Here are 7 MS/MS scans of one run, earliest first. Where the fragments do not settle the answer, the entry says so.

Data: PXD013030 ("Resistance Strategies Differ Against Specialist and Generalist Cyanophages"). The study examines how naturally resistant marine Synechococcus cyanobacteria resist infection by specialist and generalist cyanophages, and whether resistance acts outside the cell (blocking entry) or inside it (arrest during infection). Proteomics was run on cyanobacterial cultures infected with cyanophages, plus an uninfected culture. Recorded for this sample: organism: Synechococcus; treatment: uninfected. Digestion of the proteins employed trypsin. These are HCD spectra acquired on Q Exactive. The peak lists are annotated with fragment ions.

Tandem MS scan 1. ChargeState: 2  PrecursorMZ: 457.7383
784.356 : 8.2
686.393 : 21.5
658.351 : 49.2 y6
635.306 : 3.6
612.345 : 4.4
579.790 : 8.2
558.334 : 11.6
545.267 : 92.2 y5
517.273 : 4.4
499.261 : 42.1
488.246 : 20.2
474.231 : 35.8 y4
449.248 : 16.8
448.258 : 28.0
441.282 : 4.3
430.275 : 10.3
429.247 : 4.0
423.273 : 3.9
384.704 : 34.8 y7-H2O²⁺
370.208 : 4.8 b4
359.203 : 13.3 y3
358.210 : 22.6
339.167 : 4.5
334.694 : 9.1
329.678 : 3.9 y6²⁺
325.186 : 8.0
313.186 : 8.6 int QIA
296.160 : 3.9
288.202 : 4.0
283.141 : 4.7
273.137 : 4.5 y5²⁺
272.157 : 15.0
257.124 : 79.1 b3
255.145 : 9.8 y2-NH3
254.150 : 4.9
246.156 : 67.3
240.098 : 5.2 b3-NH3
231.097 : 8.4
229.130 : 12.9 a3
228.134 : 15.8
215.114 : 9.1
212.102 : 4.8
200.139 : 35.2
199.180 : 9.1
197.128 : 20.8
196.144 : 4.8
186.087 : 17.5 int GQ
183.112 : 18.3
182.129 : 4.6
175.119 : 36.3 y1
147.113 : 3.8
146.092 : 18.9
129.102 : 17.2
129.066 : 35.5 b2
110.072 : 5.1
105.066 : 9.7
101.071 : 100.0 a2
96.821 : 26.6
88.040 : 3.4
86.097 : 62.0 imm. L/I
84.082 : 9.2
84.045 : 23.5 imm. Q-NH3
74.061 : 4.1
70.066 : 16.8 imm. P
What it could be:
#1 AGQIAS(+27.99)SPR	85%
#2 other	15%
Modifications: formylation on S6 | Chemical formula: C37H63N13O14 | Theoretical neutral mass: 913.4617 Da

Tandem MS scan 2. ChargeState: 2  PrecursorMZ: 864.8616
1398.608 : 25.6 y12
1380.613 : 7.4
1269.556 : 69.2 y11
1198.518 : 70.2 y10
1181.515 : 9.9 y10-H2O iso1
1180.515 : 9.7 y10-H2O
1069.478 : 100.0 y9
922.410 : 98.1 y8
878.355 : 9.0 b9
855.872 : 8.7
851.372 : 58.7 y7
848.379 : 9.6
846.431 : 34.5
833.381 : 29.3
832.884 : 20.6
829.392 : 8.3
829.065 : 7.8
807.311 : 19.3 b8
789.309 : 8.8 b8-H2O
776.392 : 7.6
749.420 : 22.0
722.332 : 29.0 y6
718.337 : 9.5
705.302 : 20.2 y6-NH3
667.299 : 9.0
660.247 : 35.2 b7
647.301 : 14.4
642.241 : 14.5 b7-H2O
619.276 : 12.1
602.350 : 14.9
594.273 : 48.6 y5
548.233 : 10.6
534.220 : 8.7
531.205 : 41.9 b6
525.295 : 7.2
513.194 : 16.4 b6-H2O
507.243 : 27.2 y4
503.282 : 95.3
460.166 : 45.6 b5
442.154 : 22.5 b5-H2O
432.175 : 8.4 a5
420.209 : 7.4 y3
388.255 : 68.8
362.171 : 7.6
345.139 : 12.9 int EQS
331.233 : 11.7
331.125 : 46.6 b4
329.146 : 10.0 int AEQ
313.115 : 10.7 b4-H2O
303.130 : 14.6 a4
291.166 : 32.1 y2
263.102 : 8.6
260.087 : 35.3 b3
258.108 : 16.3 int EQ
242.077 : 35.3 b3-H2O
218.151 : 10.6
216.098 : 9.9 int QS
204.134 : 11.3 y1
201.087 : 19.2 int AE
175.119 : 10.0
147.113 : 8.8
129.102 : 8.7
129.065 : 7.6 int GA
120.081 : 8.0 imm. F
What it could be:
#1 DSGAEAEFAEQSSESK(+57.02)	40%
#2 DSGAEAEFAEQSSE(+57.02)SK	15%
#3 other	45%

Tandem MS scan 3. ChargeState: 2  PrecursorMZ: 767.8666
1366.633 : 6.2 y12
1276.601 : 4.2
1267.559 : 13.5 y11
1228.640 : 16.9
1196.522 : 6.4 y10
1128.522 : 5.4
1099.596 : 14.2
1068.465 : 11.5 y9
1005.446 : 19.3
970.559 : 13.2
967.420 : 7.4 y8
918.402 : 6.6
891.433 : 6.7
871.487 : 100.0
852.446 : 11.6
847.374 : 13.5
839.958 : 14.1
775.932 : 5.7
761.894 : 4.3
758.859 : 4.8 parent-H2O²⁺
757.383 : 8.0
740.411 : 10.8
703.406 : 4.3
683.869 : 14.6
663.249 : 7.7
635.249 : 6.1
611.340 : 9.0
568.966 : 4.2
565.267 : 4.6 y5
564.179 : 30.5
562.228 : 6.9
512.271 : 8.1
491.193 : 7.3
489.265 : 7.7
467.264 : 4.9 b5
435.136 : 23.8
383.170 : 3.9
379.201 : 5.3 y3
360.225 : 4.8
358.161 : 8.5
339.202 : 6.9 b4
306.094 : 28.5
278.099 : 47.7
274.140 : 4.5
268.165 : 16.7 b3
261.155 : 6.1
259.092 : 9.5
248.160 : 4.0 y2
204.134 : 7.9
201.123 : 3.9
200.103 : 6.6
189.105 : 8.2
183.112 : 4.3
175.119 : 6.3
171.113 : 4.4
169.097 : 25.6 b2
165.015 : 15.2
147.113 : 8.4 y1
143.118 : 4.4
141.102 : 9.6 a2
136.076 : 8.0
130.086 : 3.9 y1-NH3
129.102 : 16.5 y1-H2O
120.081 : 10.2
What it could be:
#1 PAVAQTSEWADMTK	99%
Modifications: none | Chemical formula: C66H103N17O23S | Theoretical neutral mass: 1533.7133 Da

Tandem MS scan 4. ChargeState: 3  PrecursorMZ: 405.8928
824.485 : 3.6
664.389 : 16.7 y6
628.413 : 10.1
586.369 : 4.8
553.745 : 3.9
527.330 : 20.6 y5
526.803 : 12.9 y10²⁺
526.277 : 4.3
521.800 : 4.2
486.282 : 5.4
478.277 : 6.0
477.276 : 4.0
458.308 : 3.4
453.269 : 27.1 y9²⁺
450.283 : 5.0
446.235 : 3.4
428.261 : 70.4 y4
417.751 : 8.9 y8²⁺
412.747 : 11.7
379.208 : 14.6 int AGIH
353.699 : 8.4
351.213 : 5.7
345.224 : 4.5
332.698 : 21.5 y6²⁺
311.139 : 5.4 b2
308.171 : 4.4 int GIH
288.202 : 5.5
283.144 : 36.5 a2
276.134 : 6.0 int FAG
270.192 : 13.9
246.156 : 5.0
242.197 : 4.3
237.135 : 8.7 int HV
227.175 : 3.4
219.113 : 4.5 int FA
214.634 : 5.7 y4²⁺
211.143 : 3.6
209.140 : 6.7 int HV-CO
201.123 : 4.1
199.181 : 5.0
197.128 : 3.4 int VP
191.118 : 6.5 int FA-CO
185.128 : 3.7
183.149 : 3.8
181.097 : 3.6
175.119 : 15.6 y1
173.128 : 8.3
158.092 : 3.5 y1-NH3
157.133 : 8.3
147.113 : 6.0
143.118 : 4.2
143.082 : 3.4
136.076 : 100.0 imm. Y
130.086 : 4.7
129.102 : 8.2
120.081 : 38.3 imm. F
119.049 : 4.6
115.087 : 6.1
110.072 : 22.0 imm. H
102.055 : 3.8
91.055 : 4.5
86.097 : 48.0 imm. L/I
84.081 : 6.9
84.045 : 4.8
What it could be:
#1 YFAGIHVPVGR	99%
Modifications: none | Chemical formula: C58H86N16O13 | Theoretical neutral mass: 1214.6560 Da

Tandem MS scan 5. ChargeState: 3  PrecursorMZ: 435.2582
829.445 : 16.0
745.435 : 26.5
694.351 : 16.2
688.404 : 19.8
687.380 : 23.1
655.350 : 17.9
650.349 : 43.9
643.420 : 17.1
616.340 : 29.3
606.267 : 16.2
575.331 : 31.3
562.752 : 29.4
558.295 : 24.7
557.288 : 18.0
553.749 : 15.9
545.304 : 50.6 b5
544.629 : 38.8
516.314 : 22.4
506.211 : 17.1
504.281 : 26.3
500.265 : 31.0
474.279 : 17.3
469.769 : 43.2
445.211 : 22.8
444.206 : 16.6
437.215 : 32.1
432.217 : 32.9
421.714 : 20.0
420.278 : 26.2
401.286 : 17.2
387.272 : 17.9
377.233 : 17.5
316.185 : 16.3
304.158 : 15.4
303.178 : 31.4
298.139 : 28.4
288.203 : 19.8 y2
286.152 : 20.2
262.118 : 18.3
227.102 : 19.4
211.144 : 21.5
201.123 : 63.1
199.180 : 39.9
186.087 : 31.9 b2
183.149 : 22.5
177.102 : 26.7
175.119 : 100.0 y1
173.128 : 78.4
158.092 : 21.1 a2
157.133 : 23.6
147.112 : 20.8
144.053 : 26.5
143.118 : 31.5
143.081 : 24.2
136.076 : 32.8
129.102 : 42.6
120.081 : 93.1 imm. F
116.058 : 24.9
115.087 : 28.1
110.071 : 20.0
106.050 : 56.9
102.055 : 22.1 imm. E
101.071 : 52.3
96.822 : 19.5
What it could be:
#1 ANVFLKRGEIR at M+1	35%
#2 other	65%

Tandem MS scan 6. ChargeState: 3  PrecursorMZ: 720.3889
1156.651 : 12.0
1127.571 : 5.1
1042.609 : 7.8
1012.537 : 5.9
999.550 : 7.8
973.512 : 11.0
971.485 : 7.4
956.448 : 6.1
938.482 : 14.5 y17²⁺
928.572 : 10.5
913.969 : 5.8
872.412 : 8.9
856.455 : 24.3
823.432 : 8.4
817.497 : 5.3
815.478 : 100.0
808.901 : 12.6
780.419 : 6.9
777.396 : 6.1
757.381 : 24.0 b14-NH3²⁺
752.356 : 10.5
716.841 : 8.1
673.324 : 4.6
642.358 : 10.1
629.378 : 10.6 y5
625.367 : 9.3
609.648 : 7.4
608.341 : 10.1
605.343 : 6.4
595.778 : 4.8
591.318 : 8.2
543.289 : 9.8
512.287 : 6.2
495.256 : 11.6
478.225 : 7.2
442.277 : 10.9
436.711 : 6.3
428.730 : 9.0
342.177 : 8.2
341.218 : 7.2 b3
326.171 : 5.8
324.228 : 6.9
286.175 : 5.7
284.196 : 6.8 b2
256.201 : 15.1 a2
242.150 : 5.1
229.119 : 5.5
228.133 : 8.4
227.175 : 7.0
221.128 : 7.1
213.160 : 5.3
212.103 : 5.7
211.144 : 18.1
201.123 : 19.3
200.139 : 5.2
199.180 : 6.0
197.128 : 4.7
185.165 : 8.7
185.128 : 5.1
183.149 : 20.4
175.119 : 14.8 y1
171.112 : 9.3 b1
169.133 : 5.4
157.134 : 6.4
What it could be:
#1 (+57.02)-IIGLEQGADDYLGKPFLPR	30%
#2 other	70%

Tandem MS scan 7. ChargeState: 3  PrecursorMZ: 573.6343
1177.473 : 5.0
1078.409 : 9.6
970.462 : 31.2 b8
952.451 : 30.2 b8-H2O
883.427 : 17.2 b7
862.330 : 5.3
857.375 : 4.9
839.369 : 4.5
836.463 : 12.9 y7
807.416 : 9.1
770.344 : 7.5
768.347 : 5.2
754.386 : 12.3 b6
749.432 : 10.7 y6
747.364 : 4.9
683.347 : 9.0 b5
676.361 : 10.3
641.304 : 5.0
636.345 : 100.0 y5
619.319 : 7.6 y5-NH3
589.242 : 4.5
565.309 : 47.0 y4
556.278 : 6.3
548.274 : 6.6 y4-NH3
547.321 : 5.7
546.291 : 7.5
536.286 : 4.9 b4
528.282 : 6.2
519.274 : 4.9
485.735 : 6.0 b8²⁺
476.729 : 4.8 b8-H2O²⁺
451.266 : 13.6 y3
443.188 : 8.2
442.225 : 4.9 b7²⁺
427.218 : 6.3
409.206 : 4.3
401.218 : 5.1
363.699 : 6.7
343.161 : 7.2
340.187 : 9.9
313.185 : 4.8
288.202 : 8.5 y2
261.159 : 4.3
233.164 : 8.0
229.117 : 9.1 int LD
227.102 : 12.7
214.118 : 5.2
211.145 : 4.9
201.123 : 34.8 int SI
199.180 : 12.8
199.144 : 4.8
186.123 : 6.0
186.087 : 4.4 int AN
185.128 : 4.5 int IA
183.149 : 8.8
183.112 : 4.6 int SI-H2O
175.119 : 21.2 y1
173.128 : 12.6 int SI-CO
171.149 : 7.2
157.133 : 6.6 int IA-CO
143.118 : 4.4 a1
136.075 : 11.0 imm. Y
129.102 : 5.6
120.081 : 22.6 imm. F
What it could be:
#1 (+57.02)-LLDHFAESIANYLR	40%
#2 LLDH(+57.02)FAESIANYLR	25%
#3 LLD(+57.02)HFAESIANYLR	5%
#4 other	30%